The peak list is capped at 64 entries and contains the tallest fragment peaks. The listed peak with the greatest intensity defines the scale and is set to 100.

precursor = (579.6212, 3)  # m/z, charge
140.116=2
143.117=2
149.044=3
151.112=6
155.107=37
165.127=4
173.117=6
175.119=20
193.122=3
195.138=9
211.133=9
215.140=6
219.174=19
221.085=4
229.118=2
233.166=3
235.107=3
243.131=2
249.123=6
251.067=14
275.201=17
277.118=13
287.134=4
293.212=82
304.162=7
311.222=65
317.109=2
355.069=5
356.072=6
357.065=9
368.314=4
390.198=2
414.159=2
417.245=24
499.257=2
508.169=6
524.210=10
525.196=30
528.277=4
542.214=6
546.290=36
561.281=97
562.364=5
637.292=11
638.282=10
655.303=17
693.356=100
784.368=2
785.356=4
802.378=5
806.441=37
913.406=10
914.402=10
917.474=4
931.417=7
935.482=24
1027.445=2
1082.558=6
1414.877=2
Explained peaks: 175.119 -> y1; 304.162 -> y2; 417.245 -> y3; 546.290 -> y4; 693.356 -> y5; 806.441 -> y6; 935.482 -> y7; 1082.558 -> y8; 542.214 -> b5; 655.303 -> b6; 802.378 -> b7; 931.417 -> b8; 287.134 -> y2-NH3; 528.277 -> y4-H2O; 917.474 -> y7-H2O; 524.210 -> b5-H2O; 525.196 -> b5-NH3; 637.292 -> b6-H2O; 638.282 -> b6-NH3; 784.368 -> b7-H2O; 785.356 -> b7-NH3; 913.406 -> b8-H2O; 229.118 -> internal DL; 249.123 -> internal FE-CO; 277.118 -> internal FE; 317.109 -> internal SND; 414.159 -> internal PSND; 914.402 -> b8-H2O isotope
Proposed sequence: QPSNDLFEIFEIER 0.99
Modified residues: none | Theoretical neutral mass: 1735.8417 Da | Explained intensity: 49% | Bonds covered: 9 of 13 | Protein: Nephronectin (NPNT, Q6UXI9) | Protein positions: 390-403 | Species: Homo sapiens

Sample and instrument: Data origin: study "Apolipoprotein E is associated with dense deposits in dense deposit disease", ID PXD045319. Organism(s): Homo sapiens. Sample conditions: material: laser-microdissected glomeruli (FFPE kidney biopsy); clinical group: C3 glomerulonephritis. The sample was digested using trypsin.